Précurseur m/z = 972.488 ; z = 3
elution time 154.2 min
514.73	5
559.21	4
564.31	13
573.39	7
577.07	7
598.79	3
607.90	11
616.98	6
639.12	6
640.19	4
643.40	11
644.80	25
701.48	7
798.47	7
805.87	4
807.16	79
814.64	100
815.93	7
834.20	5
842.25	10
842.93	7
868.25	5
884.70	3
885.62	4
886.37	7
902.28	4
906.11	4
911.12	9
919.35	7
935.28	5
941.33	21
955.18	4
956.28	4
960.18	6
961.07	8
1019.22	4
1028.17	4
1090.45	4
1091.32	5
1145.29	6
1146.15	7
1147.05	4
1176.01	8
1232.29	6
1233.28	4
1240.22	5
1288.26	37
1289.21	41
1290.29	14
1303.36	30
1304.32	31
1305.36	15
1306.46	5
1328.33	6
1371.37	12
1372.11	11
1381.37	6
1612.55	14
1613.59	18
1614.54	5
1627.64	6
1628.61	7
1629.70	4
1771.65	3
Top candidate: (tmt)-YPSPPMGSVSAPNLPTAE(-h2o)DNLEYVR - 0.15; alternatively (tmt)-YPSPPMGSVSAPNLPTAED(-h2o)NLEYVR - 0.15; alternatively (tmt)-YPSPPMGSVSAPNLPTAEDNLE(-h2o)YVR - 0.10
Measured neutral mass: 2914.442 Da
Assigned peaks for the first candidate:
577.07 → b3
644.80 → y11^2+
701.48 → y12^2+
807.16 → y14^2+
814.64 → b14^2+
842.25 → y15^2+
885.62 → y16^2+
902.28 → b6
935.28 → y17^2+
941.33 → b7-H2O
1019.22 → y8
1090.45 → y9
1145.29 → b9
1176.01 → b21^2+
1232.29 → b10
1233.28 → b10 iso1
1288.26 → y11
1303.36 → b11
1304.32 → b11 iso1
1371.37 → b24^2+
1612.55 → y14
1613.59 → y14 iso1
1627.64 → b14
1628.61 → b14 iso1

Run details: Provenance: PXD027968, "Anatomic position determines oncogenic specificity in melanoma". This one is from Homo sapiens. Recorded for this sample: strain: WM3918; material: melanoma cells; genotype: CRKL overexpression; extract: anti-V5 immunoprecipitation; multiplexed groups: V5-tagged CRKL bait (6 replicates) and untagged CRKL control (5 replicates). Digest: trypsin. Note that the data were acquired on Orbitrap Fusion Lumos with CID fragmentation. Fragment masses are of low resolution, good to about 0.5 m/z.